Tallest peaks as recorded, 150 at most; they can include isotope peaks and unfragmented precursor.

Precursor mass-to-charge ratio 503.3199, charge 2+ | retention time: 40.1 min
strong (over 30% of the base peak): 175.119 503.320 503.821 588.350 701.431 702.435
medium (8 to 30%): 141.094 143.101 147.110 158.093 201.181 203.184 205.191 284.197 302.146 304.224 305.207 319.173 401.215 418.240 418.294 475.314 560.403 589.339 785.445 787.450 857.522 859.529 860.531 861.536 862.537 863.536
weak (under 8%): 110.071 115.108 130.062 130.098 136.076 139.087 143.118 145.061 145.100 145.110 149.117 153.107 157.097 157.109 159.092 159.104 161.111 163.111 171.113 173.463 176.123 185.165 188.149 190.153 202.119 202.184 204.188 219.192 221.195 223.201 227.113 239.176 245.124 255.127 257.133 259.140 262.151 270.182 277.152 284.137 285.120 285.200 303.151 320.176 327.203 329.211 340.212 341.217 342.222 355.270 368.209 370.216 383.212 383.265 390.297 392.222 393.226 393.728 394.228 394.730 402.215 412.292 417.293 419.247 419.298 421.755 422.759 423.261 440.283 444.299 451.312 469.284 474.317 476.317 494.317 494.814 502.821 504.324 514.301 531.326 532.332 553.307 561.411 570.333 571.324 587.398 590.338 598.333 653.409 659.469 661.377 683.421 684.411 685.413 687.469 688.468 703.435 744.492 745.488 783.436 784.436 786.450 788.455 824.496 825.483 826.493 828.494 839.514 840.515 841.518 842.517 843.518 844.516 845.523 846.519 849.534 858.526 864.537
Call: (+304.21)-LGLVGSR (prob. 98%)
PTMs: an iTRAQ 8-plex tag on the N-terminus; Theoretical neutral mass: 1004.6285 Da; Precursor mass error: -3.3 ppm; Share of listed intensity explained: 39%; Order not fixed by the main ion series: none
Labelled peaks:
y1 175.119
y2 262.151
y3 319.173
y4 418.240
y5 531.326
y6 588.350
b1 418.294
b2 475.314
b4 687.469
b5 744.492
y1-H2O 157.109
y1-NH3 158.093
y2-NH3 245.124
y3-NH3 302.146
y4-NH3 401.215
y5-NH3 514.301
y6-H2O 570.333
y6-NH3 571.324
a1 390.297
a3 560.403
p-H2O^2+ 494.317
p^2+ 503.320
internal-GLV 270.182
internal-GLVG 327.203
reporter 115.108
y1 iso1 176.123
y3-NH3 iso1 303.151
y3 iso1 320.176
y4-NH3 iso1 402.215
b1 iso1 419.298
b2 iso1 476.317
p-H2O^2+ iso1 494.814
p^2+ iso1 503.821
p^2+ iso2 504.324
y5 iso1 532.332
a3 iso1 561.411
b4 iso1 688.468

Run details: The biological material was derived from Sus scrofa domesticus. Sample conditions: run type: fraction series; strain: Duroc x Landrace x Large White crossbred; material: longissimus dorsi skeletal muscle; multiplexed diets: control (1.31% lysine), lysine deficiency (0.83% lysine), lysine rescue, pooled reference; fraction: 12. The peptides come from proteins digested with trypsin. MS2 spectra: HCD, acquired on Orbitrap Fusion.